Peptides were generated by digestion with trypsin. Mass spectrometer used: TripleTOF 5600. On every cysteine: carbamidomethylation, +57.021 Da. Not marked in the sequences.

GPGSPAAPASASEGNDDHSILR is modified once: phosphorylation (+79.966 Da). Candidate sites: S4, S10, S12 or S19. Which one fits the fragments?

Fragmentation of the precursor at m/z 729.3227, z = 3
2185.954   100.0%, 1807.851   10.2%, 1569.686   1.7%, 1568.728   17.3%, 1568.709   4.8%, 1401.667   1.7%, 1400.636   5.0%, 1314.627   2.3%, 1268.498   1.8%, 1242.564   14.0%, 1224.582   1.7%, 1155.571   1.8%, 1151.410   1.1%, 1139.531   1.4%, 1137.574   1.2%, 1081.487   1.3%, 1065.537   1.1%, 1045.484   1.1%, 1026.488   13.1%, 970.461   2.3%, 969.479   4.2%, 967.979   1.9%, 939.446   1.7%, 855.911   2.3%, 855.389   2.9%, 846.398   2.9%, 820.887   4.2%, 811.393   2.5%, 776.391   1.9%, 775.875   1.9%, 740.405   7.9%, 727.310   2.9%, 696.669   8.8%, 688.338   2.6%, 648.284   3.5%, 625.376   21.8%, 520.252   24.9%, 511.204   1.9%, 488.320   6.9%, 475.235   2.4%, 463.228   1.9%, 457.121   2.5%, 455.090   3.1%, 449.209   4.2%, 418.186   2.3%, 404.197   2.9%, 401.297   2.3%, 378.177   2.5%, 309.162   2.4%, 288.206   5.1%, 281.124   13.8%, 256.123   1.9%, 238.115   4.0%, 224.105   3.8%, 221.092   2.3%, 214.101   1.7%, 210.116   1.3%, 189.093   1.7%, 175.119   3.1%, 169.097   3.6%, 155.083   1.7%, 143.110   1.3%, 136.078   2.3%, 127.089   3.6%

The fragment evidence, y(13) at 1400.636, y(15) at 1568.728 and y(18) at 1807.851, agrees with S4 but not with S10. The assignment to S4 agrees with y(11) at 1242.564, y(15) at 1568.728 and y(18) at 1807.851, while the assignment to S12 does not. Fits S4, not S19: y(5) at 625.376, y(11) at 1242.564 and y(15) at 1568.728. S4 bears the modification, and the peptide is GPGS(ph)PAAPASASEGNDDHSILR.

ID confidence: 99%
Interpreted peaks:
2185.954: precursor
520.252: b(7)-H3PO4
625.376: y(5)
1568.728: y(15)
1242.564: y(11)
281.124: b(4)-H3PO4
1026.488: y(9)
1807.851: y(18)
696.669: precursor-H3PO4³⁺
740.405: y(6)
488.320: y(4)
288.206: y(2)
1400.636: y(13)
449.209: b(6)-H3PO4
969.479: y(8)
127.089: a(2)
169.097: internal-PA
175.119: y(1)
846.398: b(11)-H3PO4
688.338: b(9)-H3PO4
378.177: b(5)-H3PO4
811.393: y(16)-H2O²⁺
855.911: y(17)²⁺
775.875: y(15)-H2O²⁺
155.083: b(2)
1224.582: y(11)-H2O